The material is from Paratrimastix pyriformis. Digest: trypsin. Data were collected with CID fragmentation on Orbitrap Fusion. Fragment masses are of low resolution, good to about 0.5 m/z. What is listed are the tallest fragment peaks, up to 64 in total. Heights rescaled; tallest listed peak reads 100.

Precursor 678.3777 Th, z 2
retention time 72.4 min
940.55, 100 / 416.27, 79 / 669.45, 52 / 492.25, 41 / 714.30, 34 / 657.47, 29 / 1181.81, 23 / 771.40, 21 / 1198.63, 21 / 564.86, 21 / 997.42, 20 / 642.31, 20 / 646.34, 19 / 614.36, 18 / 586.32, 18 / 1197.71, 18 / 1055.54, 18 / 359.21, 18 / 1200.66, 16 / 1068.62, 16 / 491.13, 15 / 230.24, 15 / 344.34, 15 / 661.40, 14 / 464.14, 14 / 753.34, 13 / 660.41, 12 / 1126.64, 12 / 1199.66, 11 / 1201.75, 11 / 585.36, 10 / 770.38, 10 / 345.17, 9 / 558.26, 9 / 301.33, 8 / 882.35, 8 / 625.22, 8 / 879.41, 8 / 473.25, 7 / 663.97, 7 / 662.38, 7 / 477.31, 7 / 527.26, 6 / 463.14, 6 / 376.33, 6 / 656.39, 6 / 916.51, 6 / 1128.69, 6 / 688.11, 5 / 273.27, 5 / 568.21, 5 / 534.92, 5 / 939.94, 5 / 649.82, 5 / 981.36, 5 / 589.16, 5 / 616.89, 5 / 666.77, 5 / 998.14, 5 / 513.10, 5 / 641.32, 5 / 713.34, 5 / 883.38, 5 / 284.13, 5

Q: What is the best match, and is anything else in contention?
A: [TMT6plex]-ADGLQGPEAIR
Confidence in the match: 0.99

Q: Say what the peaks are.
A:
940.55  y9
416.27  b2
669.45  precursor-H2O²⁺
714.30  b5
771.40  b6
997.42  b8
642.31  y6
586.32  b4
1055.54  y10
359.21  y3
1068.62  b9
753.34  y7-NH3 or b6-H2O
585.36  y5
770.38  y7
558.26  a4
301.33  b1
473.25  b3
273.27  a1
284.13  y5-H2O²⁺